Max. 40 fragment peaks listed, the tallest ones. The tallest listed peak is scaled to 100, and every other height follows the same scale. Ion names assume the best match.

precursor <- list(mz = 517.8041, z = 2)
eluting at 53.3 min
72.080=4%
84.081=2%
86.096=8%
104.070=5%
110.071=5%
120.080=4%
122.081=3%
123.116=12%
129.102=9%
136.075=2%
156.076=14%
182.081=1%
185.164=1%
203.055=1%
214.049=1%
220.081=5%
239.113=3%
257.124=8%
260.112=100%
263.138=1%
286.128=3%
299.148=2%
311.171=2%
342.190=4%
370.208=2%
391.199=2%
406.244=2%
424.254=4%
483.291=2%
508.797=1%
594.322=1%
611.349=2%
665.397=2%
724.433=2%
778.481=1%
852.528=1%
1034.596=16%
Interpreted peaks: imm K-NH3 = 84.081; imm L/I = 86.096; imm H = 110.071; y1 = 156.076; y2-H2O = 239.113; y2 = 257.124; b3 = 311.171; y3 = 370.208; b4-H2O = 406.244; b4 = 424.254; y4 = 483.291; precursor-H2O++ = 508.797; y5-NH3 = 594.322; y5 = 611.349; b6 = 665.397; y6 = 724.433; b7 = 778.481; y7 = 852.528; precursor = 1034.596
Sequences that fit:
* [Gln->pyro-Glu]-QAKLQLITH (99%)
Modified residues: cyclisation to pyroglutamate on the N-terminus; Chemical formula: C47H79N13O13; Calculated monoisotopic mass: 1033.5920 Da; Intensity explained: 32%; Bond coverage: 7 of 8; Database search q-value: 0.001; From protein: Late secretory pathway protein AVL9 homolog (AVL9, Q8NBF6)

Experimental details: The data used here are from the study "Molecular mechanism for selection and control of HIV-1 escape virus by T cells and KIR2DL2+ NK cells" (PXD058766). The study's record names Homo sapiens and Human immunodeficiency virus 1. Experimental condition: strain: CD4.221-C*12:02; material: B lymphoblastoid cells; treatment: HIV-1 NL4-3 infection; genotype: virus wild type; time: 3 days post infection; extract: HLA class I peptides (W6/32 immunoprecipitation); fraction: even fraction pool. The workflow contained no protease digestion step. Tandem mass spectra were obtained on Q Exactive HF.